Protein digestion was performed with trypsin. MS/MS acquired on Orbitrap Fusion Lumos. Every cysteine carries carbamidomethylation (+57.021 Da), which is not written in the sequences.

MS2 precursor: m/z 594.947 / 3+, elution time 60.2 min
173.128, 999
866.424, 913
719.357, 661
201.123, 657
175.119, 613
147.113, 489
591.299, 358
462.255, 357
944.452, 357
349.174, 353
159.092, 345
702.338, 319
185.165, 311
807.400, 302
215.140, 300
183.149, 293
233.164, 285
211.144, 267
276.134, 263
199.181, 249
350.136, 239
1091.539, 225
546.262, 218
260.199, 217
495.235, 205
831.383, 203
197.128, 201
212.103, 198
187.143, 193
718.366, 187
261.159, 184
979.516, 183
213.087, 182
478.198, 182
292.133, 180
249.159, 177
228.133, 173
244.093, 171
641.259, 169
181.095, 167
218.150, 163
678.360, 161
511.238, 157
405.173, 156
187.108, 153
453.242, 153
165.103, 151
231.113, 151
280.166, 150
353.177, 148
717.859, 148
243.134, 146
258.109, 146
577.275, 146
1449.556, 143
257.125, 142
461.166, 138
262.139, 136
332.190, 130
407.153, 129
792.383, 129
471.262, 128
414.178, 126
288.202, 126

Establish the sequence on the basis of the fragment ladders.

For precursor m/z 594.947 and charge 3+: neutral mass 1781.819 Da.

y series | from C-terminus | start H2O + H+ (19.018):
y1 147.113: +128.095 = K
y2 262.139: +115.026 = D
y3 349.174: +87.035 = S
y4 462.255: +113.081 = L/I
y5 591.299: +129.044 = E
y6 719.357: +128.058 = Q
y7 866.424: +147.067 = F
y8 979.516: +113.092 = L/I
Delta (MH+ - last y): 803.31 = an unassigned stretch

b series, reading in from the N-terminus, initial value a proton (1.007):
b2 292.133: +291.126 = possibly Q + Y (order not shown)
b3 407.153: +115.020 = D
b4 478.198: +71.045 = A
b5 641.259: +163.061 = Y

The complement of y 979.516 lies 163.06 from b 641.259: Y

Putting the steps together: (291.126 Da)DAYYLFQELSDK. This is not a full sequence. I and L are not distinguished.

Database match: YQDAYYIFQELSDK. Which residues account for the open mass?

- YQ: calculated 291.122, observed 291.126
Whole peptide: calculated 1781.815 Da, measured 1781.819.

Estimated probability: 0.99
Ion assignments:
y1 +K: 147.113
y2 +D: 262.139
y3 +S: 349.174
y4 +L: 462.255
y5 +E: 591.299
y6 +Q: 719.357
y7 +F: 866.424
y8 +I: 979.516
b2 +YQ: 292.133
b3 +D: 407.153
b4 +A: 478.198
b5 +Y: 641.259
y6-17: 702.338
b4-17: 461.166
int(DAY): 350.136